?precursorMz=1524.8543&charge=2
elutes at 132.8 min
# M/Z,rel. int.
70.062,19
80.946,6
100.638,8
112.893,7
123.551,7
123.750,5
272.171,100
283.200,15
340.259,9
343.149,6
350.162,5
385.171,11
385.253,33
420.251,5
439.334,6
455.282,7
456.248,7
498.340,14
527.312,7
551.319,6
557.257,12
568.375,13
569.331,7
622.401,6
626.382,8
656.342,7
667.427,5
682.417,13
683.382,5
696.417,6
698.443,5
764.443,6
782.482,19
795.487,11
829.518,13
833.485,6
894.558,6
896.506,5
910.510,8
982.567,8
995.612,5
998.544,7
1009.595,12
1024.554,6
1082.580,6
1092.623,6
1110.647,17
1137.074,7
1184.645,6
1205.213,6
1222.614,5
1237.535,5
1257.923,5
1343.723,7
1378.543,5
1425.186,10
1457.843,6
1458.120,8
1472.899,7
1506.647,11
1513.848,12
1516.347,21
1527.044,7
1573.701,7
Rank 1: VQDLLLLDVTPLSQGLETAGGVMTVLIPR
ID confidence: 90%
Molecular formula: C136H234N34O42S; Share of listed intensity explained: 45%; Bonds covered: 13 of 28; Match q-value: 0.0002; Protein: Heat shock 70 kDa protein (hsp70, A0A0K1P7S8); Position in protein: 199-227; Measured neutral mass: 3047.694 Da
Fragment ions: y_2 at 272.171 | LLL internal at 340.259 | y_3 at 385.253 | b_4 at 456.248 | y_4 at 498.340 | b_5-H2O at 551.319 | b_5 at 569.331 | b_6 at 682.417 | y_6 at 698.443 | b_7 at 795.487 | b_8 at 910.510 | b_9 at 1009.595 | b_10-H2O at 1092.623 | b_10 at 1110.647 | y_13 at 1343.723 | y_15 at 1513.848 | parent-NH3++ at 1516.347

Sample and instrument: Sample organism: Morus alba. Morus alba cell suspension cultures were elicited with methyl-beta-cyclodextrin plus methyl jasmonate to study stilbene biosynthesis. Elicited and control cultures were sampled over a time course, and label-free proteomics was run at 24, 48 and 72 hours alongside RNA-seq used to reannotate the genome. Protease for the digest: trypsin. Precursors were fragmented using CID; instrument: 6550 iFunnel Q-TOF LC/MS.